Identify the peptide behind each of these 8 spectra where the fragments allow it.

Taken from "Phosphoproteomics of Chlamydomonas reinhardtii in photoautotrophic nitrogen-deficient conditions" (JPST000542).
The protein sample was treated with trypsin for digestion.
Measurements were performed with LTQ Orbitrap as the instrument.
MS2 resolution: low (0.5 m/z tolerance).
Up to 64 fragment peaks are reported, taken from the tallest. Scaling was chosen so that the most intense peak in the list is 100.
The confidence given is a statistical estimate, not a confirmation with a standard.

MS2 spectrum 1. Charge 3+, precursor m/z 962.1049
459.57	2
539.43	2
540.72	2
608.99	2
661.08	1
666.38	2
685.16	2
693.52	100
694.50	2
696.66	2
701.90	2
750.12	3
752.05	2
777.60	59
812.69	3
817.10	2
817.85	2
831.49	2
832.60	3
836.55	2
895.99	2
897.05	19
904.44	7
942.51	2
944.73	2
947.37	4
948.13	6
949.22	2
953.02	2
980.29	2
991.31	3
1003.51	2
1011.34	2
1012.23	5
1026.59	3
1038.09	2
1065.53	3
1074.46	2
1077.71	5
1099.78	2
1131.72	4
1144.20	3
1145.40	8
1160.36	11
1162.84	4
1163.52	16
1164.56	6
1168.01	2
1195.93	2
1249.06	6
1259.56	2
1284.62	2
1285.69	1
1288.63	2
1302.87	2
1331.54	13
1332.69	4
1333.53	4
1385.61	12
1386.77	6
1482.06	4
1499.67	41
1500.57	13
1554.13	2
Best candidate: EGT(+79.97)PTPEAQTAPAPAPPNPDLEAYNQK
Certainty: 55%
Other contenders: EGTPT(+79.97)PEAQTAPAPAPPNPDLEAYNQK 40%
The fragments leave the site open.
Precursor neutral mass: 2883.293 Da
Assigned peaks, taking the likeliest candidate:
459.57	2 = none
539.43	2 = y9²⁺
540.72	2 = none
608.99	2 = none
661.08	1 = none
666.38	2 = none
685.16	2 = none
693.52	100 = y12²⁺
694.50	2 = none
696.66	2 = none
701.90	2 = none
750.12	3 = none
752.05	2 = none
777.60	59 = y14²⁺
812.69	3 = none
817.10	2 = none
817.85	2 = none
831.49	2 = none
832.60	3 = none
836.55	2 = none
895.99	2 = none
897.05	19 = y17²⁺
904.44	7 = none
942.51	2 = none
944.73	2 = none
947.37	4 = y18²⁺
948.13	6 = none
949.22	2 = none
953.02	2 = none
980.29	2 = none
991.31	3 = b9
1003.51	2 = none
1011.34	2 = none
1012.23	5 = none
1026.59	3 = none
1038.09	2 = none
1065.53	3 = b11-H3PO4
1074.46	2 = none
1077.71	5 = y9
1099.78	2 = none
1131.72	4 = b22²⁺
1144.20	3 = none
1145.40	8 = b11-H2O
1160.36	11 = y22²⁺
1162.84	4 = none
1163.52	16 = b11
1164.56	6 = b11 isotope
1168.01	2 = none
1195.93	2 = none
1249.06	6 = none
1259.56	2 = none
1284.62	2 = none
1285.69	1 = none
1288.63	2 = y11
1302.87	2 = none
1331.54	13 = b13
1332.69	4 = b13 isotope
1333.53	4 = none
1385.61	12 = y12
1386.77	6 = y12 isotope
1482.06	4 = none
1499.67	41 = b15
1500.57	13 = b15 isotope
1554.13	2 = none

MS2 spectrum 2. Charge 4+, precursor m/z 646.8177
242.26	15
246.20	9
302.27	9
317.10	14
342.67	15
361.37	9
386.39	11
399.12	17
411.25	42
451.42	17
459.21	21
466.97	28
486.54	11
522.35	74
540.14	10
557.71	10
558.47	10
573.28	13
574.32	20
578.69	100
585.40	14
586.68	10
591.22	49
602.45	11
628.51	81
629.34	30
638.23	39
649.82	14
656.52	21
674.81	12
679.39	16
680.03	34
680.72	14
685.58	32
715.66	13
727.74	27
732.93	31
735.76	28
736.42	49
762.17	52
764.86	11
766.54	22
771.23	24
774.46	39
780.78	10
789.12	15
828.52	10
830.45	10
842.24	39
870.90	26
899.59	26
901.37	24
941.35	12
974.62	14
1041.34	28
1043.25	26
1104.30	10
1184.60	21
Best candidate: TNS(+79.97)TFAGAAAAIAAATAAAGGVSAAAAAAR
Certainty: 40%
Other contenders: T(+79.97)NSTFAGAAAAIAAATAAAGGVSAAAAAAR 25%; TNST(+79.97)FAGAAAAIAAATAAAGGVSAAAAAAR 20%
The fragments leave the site open.
Precursor neutral mass: 2583.242 Da
Assigned peaks, taking the likeliest candidate:
242.26	15 = none
246.20	9 = y2
302.27	9 = none
317.10	14 = y3
342.67	15 = none
361.37	9 = none
386.39	11 = none
399.12	17 = none
411.25	42 = none
451.42	17 = none
459.21	21 = y5
466.97	28 = b4-NH3
486.54	11 = none
522.35	74 = y13²⁺ or b11²⁺
540.14	10 = none
557.71	10 = y14²⁺
558.47	10 = none
573.28	13 = none
574.32	20 = none
578.69	100 = none
585.40	14 = none
586.68	10 = none
591.22	49 = none
602.45	11 = none
628.51	81 = none
629.34	30 = none
638.23	39 = none
649.82	14 = none
656.52	21 = none
674.81	12 = none
679.39	16 = y17²⁺
680.03	34 = none
680.72	14 = none
685.58	32 = b15²⁺
715.66	13 = none
727.74	27 = none
732.93	31 = none
735.76	28 = b16²⁺
736.42	49 = none
762.17	52 = b17-H2O²⁺ or y19-H2O²⁺
764.86	11 = none
766.54	22 = none
771.23	24 = b17²⁺ or y19²⁺
774.46	39 = none
780.78	10 = none
789.12	15 = none
828.52	10 = none
830.45	10 = none
842.24	39 = b19²⁺ or y21²⁺
870.90	26 = b20²⁺
899.59	26 = b21²⁺
901.37	24 = y11 or b9
941.35	12 = none
974.62	14 = none
1041.34	28 = none
1043.25	26 = b11 or y13
1104.30	10 = none
1184.60	21 = none

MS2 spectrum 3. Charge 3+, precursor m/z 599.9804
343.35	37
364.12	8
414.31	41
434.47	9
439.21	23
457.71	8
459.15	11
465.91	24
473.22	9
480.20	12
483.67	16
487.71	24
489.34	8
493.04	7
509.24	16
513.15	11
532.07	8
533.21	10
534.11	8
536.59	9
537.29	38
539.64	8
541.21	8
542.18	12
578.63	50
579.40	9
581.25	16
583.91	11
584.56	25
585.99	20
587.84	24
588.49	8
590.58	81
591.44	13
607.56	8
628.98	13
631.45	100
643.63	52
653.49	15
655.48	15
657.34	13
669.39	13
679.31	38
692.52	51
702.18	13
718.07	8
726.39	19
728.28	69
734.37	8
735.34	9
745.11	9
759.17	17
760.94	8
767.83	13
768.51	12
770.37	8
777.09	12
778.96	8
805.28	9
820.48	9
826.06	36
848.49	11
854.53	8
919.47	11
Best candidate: AS(+79.97)AQVAPQPAAAAAVAPVK
Certainty: 99%
Other contenders: none
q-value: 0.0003; Precursor neutral mass: 1796.919 Da
Assigned peaks:
343.35	37 = y3
364.12	8 = none
414.31	41 = y4
434.47	9 = none
439.21	23 = b5-H3PO4
457.71	8 = none
459.15	11 = none
465.91	24 = b9²⁺
473.22	9 = none
480.20	12 = none
483.67	16 = none
487.71	24 = none
489.34	8 = none
493.04	7 = none
509.24	16 = a5
513.15	11 = none
532.07	8 = none
533.21	10 = none
534.11	8 = none
536.59	9 = none
537.29	38 = b5
539.64	8 = none
541.21	8 = none
542.18	12 = none
578.63	50 = none
579.40	9 = none
581.25	16 = none
583.91	11 = none
584.56	25 = y6
585.99	20 = none
587.84	24 = none
588.49	8 = none
590.58	81 = none
591.44	13 = none
607.56	8 = none
628.98	13 = none
631.45	100 = y14²⁺
643.63	52 = b14²⁺
653.49	15 = none
655.48	15 = y7
657.34	13 = none
669.39	13 = none
679.31	38 = none
692.52	51 = none
702.18	13 = none
718.07	8 = none
726.39	19 = y8
728.28	69 = b16²⁺ or b17-H3PO4²⁺
734.37	8 = none
735.34	9 = none
745.11	9 = y16²⁺
759.17	17 = none
760.94	8 = none
767.83	13 = none
768.51	12 = none
770.37	8 = none
777.09	12 = b17²⁺
778.96	8 = none
805.28	9 = none
820.48	9 = none
826.06	36 = none
848.49	11 = none
854.53	8 = none
919.47	11 = none

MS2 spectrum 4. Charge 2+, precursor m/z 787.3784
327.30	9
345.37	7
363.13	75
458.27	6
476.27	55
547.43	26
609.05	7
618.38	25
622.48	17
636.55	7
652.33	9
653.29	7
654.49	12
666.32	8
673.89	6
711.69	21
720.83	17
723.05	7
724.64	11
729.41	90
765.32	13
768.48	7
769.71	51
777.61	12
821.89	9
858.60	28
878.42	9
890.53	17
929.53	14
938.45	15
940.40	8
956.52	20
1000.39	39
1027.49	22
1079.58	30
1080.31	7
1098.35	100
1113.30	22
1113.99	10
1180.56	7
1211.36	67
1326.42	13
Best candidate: (+42.01)-SLAT(+79.97)SNIFAALDTK
Certainty: 50%
Other contenders: (+42.01)-S(+79.97)LATSNIFAALDTK 35%; (+42.01)-SLATS(+79.97)NIFAALDTK 10%
The fragments leave the site open.
Precursor neutral mass: 1572.742 Da
Assigned peaks, taking the likeliest candidate:
327.30	9 = none
345.37	7 = y3-H2O
363.13	75 = y3
458.27	6 = y4-H2O
476.27	55 = y4
547.43	26 = y5
609.05	7 = none
618.38	25 = y6
622.48	17 = none
636.55	7 = none
652.33	9 = none
653.29	7 = none
654.49	12 = none
666.32	8 = y12²⁺
673.89	6 = y13-H3PO4²⁺
711.69	21 = none
720.83	17 = none
723.05	7 = y13²⁺
724.64	11 = none
729.41	90 = none
765.32	13 = y7
768.48	7 = none
769.71	51 = none
777.61	12 = none
821.89	9 = none
858.60	28 = b8-H3PO4
878.42	9 = y8
890.53	17 = none
929.53	14 = b9-H3PO4
938.45	15 = b8-H2O
940.40	8 = none
956.52	20 = b8
1000.39	39 = b10-H3PO4
1027.49	22 = b9
1079.58	30 = y10
1080.31	7 = b10-H2O
1098.35	100 = b10
1113.30	22 = none
1113.99	10 = none
1180.56	7 = none
1211.36	67 = b11
1326.42	13 = b12

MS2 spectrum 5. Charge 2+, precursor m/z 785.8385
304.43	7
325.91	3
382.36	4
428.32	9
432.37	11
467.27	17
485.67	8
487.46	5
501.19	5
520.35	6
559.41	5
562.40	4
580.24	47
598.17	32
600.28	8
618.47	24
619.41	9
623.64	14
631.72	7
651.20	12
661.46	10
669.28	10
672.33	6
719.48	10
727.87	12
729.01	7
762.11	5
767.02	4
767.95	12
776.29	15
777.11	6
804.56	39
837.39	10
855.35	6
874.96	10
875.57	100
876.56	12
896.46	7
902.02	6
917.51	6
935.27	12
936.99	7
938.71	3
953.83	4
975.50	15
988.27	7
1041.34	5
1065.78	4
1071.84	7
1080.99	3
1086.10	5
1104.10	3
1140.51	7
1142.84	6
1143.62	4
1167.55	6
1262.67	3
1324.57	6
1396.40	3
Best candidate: EGSQT(+79.97)IAWWQER
Certainty: 50%
Other contenders: EGS(+79.97)QTIAWWQER 45%
The fragments leave the site open.
Precursor neutral mass: 1569.662 Da
Assigned peaks, taking the likeliest candidate:
304.43	7 = y2
325.91	3 = none
382.36	4 = none
428.32	9 = none
432.37	11 = y3
467.27	17 = none
485.67	8 = none
487.46	5 = none
501.19	5 = none
520.35	6 = none
559.41	5 = none
562.40	4 = none
580.24	47 = none
598.17	32 = none
600.28	8 = none
618.47	24 = y4
619.41	9 = y4 isotope
623.64	14 = none
631.72	7 = none
651.20	12 = none
661.46	10 = none
669.28	10 = none
672.33	6 = none
719.48	10 = none
727.87	12 = none
729.01	7 = none
762.11	5 = none
767.02	4 = none
767.95	12 = none
776.29	15 = none
777.11	6 = none
804.56	39 = y5
837.39	10 = none
855.35	6 = none
874.96	10 = none
875.57	100 = y6
876.56	12 = y6 isotope
896.46	7 = none
902.02	6 = none
917.51	6 = none
935.27	12 = none
936.99	7 = none
938.71	3 = none
953.83	4 = none
975.50	15 = none
988.27	7 = none
1041.34	5 = none
1065.78	4 = none
1071.84	7 = none
1080.99	3 = none
1086.10	5 = none
1104.10	3 = none
1140.51	7 = none
1142.84	6 = none
1143.62	4 = none
1167.55	6 = none
1262.67	3 = none
1324.57	6 = none
1396.40	3 = none

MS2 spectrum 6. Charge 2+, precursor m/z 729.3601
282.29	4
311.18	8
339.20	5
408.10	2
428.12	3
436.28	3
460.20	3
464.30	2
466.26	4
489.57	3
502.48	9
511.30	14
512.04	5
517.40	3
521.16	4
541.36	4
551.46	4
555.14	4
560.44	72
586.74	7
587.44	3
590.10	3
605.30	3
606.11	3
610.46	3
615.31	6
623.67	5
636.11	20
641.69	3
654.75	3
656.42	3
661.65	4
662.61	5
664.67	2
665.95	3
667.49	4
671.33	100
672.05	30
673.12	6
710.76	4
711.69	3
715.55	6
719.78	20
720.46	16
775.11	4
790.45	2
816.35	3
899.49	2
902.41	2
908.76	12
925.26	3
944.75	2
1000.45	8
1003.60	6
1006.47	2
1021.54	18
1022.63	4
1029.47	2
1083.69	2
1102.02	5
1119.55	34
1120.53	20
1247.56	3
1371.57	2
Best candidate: LPGAPPSS(+79.97)PGGALTR
Certainty: 75%
Other contenders: LPGAPPS(+79.97)SPGGALTR 20%
The fragments leave the site open.
Precursor neutral mass: 1456.706 Da
Assigned peaks, taking the likeliest candidate:
282.29	4 = none
311.18	8 = a4
339.20	5 = b4
408.10	2 = none
428.12	3 = none
436.28	3 = b5
460.20	3 = y4
464.30	2 = none
466.26	4 = none
489.57	3 = none
502.48	9 = none
511.30	14 = y11-H3PO4²⁺
512.04	5 = none
517.40	3 = y5
521.16	4 = none
541.36	4 = none
551.46	4 = none
555.14	4 = none
560.44	72 = y11²⁺
586.74	7 = none
587.44	3 = none
590.10	3 = none
605.30	3 = none
606.11	3 = none
610.46	3 = none
615.31	6 = none
623.67	5 = none
636.11	20 = none
641.69	3 = none
654.75	3 = none
656.42	3 = none
661.65	4 = none
662.61	5 = none
664.67	2 = none
665.95	3 = none
667.49	4 = none
671.33	100 = y7
672.05	30 = none
673.12	6 = none
710.76	4 = none
711.69	3 = none
715.55	6 = none
719.78	20 = none
720.46	16 = p-H2O²⁺
775.11	4 = none
790.45	2 = none
816.35	3 = none
899.49	2 = none
902.41	2 = none
908.76	12 = none
925.26	3 = none
944.75	2 = none
1000.45	8 = none
1003.60	6 = none
1006.47	2 = none
1021.54	18 = y11-H3PO4
1022.63	4 = none
1029.47	2 = none
1083.69	2 = none
1102.02	5 = none
1119.55	34 = y11
1120.53	20 = y11 isotope
1247.56	3 = y13
1371.57	2 = none

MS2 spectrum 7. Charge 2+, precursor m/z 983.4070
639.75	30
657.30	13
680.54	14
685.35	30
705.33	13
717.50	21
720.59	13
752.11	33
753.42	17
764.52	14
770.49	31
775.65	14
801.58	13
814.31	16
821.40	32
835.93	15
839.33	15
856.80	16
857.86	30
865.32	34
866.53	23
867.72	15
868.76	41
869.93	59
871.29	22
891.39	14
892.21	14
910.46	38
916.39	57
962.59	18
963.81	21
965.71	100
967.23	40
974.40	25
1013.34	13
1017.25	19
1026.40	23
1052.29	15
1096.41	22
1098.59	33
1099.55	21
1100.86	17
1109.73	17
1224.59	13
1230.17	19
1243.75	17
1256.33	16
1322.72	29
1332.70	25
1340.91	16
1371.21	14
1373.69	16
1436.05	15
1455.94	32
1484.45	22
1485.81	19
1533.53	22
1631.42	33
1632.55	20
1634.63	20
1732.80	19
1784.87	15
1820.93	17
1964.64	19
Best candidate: TIS(+79.97)EDELLDM(+15.99)QLM(+15.99)TSQ
Certainty: 70%
Other contenders: T(+79.97)ISEDELLDM(+15.99)QLM(+15.99)TSQ 30%
The fragments leave the site open.
Precursor neutral mass: 1964.799 Da
Assigned peaks, taking the likeliest candidate:
639.75	30 = none
657.30	13 = b6-H3PO4
680.54	14 = none
685.35	30 = none
705.33	13 = y6-H2O
717.50	21 = none
720.59	13 = none
752.11	33 = none
753.42	17 = none
764.52	14 = none
770.49	31 = b7-H3PO4
775.65	14 = none
801.58	13 = none
814.31	16 = none
821.40	32 = none
835.93	15 = none
839.33	15 = none
856.80	16 = none
857.86	30 = none
865.32	34 = none
866.53	23 = none
867.72	15 = none
868.76	41 = none
869.93	59 = none
871.29	22 = none
891.39	14 = none
892.21	14 = none
910.46	38 = none
916.39	57 = none
962.59	18 = none
963.81	21 = none
965.71	100 = none
967.23	40 = none
974.40	25 = p-H2O²⁺
1013.34	13 = none
1017.25	19 = none
1026.40	23 = none
1052.29	15 = none
1096.41	22 = b9
1098.59	33 = y9
1099.55	21 = y9 isotope
1100.86	17 = none
1109.73	17 = none
1224.59	13 = none
1230.17	19 = none
1243.75	17 = none
1256.33	16 = none
1322.72	29 = none
1332.70	25 = none
1340.91	16 = none
1371.21	14 = none
1373.69	16 = none
1436.05	15 = none
1455.94	32 = y12
1484.45	22 = b12
1485.81	19 = none
1533.53	22 = b13-H3PO4
1631.42	33 = b13
1632.55	20 = b13 isotope
1634.63	20 = b14-H3PO4
1732.80	19 = b14
1784.87	15 = none
1820.93	17 = none
1964.64	19 = none

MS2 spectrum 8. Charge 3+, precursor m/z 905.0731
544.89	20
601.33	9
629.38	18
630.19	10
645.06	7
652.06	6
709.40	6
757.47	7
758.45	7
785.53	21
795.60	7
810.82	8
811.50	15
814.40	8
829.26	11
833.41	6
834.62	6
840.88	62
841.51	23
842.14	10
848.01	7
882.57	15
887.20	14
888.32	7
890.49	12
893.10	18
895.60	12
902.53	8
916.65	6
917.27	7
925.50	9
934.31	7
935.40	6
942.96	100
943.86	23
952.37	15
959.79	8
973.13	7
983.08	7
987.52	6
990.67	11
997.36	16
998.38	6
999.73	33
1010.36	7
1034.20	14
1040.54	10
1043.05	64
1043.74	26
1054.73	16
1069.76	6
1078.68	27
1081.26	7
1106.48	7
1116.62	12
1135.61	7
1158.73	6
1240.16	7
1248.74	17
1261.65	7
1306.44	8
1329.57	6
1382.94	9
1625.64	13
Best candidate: (+42.01)-SEADLASLSVEDS(+79.97)QASVGSKPDAEAK
Certainty: 45%
Other contenders: (+42.01)-SEADLASLSVEDSQAS(+79.97)VGSKPDAEAK 25%; (+42.01)-SEADLASLSVEDSQASVGS(+79.97)KPDAEAK 15%
The fragments leave the site open.
Precursor neutral mass: 2712.197 Da
Assigned peaks, taking the likeliest candidate:
544.89	20 = y11²⁺
601.33	9 = a6
629.38	18 = b6
630.19	10 = none
645.06	7 = none
652.06	6 = none
709.40	6 = none
757.47	7 = none
758.45	7 = y7
785.53	21 = y15²⁺
795.60	7 = y23³⁺
810.82	8 = none
811.50	15 = b8-H2O
814.40	8 = none
829.26	11 = b8
833.41	6 = none
834.62	6 = none
840.88	62 = y16-H2O²⁺
841.51	23 = none
842.14	10 = none
848.01	7 = b16-H2O²⁺
882.57	15 = none
887.20	14 = none
888.32	7 = none
890.49	12 = y17-H2O²⁺
893.10	18 = none
895.60	12 = none
902.53	8 = y9
916.65	6 = none
917.27	7 = none
925.50	9 = none
934.31	7 = none
935.40	6 = none
942.96	100 = y18²⁺
943.86	23 = none
952.37	15 = none
959.79	8 = none
973.13	7 = none
983.08	7 = none
987.52	6 = a10
990.67	11 = y19-H2O²⁺
997.36	16 = b10-H2O
998.38	6 = b10-H2O isotope
999.73	33 = y19²⁺
1010.36	7 = none
1034.20	14 = none
1040.54	10 = none
1043.05	64 = y20²⁺
1043.74	26 = none
1054.73	16 = none
1069.76	6 = none
1078.68	27 = y21²⁺
1081.26	7 = none
1106.48	7 = none
1116.62	12 = a11
1135.61	7 = none
1158.73	6 = none
1240.16	7 = none
1248.74	17 = b24²⁺
1261.65	7 = none
1306.44	8 = none
1329.57	6 = none
1382.94	9 = none
1625.64	13 = b15